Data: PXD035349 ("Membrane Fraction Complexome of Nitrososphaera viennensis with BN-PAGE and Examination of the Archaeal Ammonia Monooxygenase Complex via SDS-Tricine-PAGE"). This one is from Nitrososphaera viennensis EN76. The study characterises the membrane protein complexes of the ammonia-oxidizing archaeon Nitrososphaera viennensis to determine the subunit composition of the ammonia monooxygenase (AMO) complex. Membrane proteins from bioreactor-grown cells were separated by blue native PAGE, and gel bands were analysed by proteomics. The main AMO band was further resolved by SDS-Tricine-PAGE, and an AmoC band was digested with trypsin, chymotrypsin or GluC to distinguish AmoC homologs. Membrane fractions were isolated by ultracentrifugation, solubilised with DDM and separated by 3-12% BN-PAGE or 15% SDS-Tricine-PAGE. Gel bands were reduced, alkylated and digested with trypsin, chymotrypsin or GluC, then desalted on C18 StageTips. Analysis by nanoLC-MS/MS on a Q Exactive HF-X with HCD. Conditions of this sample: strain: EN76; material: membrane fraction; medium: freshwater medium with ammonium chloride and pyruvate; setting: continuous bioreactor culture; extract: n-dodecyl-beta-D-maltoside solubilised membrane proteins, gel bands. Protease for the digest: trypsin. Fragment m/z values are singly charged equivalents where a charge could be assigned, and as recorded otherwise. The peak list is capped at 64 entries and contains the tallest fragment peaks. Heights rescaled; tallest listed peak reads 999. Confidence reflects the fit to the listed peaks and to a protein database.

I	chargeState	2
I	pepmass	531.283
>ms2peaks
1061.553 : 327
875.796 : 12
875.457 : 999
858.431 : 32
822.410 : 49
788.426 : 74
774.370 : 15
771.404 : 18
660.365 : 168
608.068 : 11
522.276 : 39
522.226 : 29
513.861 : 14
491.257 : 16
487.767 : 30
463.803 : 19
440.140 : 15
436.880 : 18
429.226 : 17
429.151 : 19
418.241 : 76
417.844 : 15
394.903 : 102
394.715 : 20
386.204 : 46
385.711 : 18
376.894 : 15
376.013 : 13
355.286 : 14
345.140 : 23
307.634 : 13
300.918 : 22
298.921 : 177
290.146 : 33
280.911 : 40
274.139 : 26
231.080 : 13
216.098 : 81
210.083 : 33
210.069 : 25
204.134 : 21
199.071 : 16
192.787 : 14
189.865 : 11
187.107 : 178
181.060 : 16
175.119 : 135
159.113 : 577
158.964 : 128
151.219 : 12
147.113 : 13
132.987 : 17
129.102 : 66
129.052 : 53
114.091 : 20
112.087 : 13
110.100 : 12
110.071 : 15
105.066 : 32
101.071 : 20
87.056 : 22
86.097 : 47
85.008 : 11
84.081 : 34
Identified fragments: 175.12 [y1], 290.15 [y2], 418.24 [y3], 660.37 [y5], 788.43 [y6], 394.72 [y6^2], 875.46 [y7], 487.77 [y8^2], 187.11 [b2], 274.14 [b3], 771.40 [y6-NH3], 385.71 [y6-H2O^2], 386.20 [y6-NH3^2], 858.43 [y7-NH3], 429.23 [y7-H2O^2], 159.11 [a2], 522.28 [parent-H2O^2], 1061.55 [parent], 216.10 [int(SQ)], 345.14 [int(SQE)], 84.08 [imm. K-NH3], 86.10 [imm. L/I], 101.07 [imm. Q], 112.09 [imm. R-NH3]
Assignment: SVSQELKDR
Confidence in the match: 99%
Modifications: none; Theoretical neutral mass: 1060.5513 Da; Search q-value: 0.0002; Protein match: Small ribosomal subunit protein eS6 (rps6e, A0A060HTL8); Position in protein: 15-23; Residues whose order the peaks leave open: E5-L6